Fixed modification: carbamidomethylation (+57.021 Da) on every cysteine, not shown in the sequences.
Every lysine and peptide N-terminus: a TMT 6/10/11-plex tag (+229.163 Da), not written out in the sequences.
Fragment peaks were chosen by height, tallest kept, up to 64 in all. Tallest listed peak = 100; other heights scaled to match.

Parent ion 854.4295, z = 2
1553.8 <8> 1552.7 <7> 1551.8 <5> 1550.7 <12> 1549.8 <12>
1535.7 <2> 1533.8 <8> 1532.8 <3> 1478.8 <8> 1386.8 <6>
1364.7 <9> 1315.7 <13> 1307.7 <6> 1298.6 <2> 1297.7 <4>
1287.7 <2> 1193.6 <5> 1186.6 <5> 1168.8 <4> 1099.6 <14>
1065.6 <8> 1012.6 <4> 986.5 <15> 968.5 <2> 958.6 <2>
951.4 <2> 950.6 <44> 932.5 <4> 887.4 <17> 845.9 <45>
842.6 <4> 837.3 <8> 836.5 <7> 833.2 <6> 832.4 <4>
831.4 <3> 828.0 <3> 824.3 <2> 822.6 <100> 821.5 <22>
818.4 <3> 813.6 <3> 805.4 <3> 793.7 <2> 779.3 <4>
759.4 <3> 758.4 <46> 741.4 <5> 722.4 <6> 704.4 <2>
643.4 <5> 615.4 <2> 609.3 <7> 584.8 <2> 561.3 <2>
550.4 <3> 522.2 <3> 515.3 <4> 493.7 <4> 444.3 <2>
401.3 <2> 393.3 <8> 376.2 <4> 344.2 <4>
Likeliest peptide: NGNQDEVLSEAFR
Probability: 0.99
Also possible: n/a
Mods: only the fixed ones | Monoisotopic mass: 1706.8427 Da | Cleavages seen: 12 of 12 | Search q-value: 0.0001 | Source protein: Sentrin-specific protease 1 (SENP1, Q9P0U3) | Protein's organism: Homo sapiens | Measured neutral mass: 1706.844 Da
Matched peaks: 758.4 (b5), 845.9 (p-H2O++), 950.6 (y8), 821.5 (y7), 887.4 (b6), 986.5 (b7), 1099.6 (b8), 1315.7 (b10), 1364.7 (y12), 1065.6 (y9), 1533.8 (b12), 393.3 (y3), 609.3 (y5), 722.4 (y6), 1386.8 (b11), 1307.7 (y11), 643.4 (b4), 1193.6 (y10), 741.4 (b5-NH3), 1186.6 (b9), 376.2 (y3-NH3), 515.3 (b3), 932.5 (y8-H2O), 344.2 (b1), 1297.7 (b10-H2O), 1168.8 (b9-H2O), 759.4 (b5 M+1), 522.2 (y4), 951.4 (y8 M+1), 968.5 (b7-H2O), 958.6 (a7), 615.4 (a4), 401.3 (b2), 704.4 (y6-H2O), 1287.7 (a10)

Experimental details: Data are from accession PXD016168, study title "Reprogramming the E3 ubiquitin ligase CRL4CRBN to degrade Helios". The sample comes from Homo sapiens. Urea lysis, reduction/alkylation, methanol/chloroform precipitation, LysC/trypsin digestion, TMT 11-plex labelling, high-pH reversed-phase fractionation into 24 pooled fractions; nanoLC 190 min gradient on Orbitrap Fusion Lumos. Conditions of this sample: run type: fraction series; strain: Jurkat; material: cells; health: T-cell acute lymphoblastic leukemia cell line; time: 4 hours; tmt channels: vehicle (DMSO) x3, ALV1 1 µM, ALV2 1 µM; fraction: 8. Enzymatic digestion was performed using trypsin. The instrument in this experiment was Orbitrap Fusion Lumos; ions were fragmented by CID. Fragment tolerance: 0.5 m/z.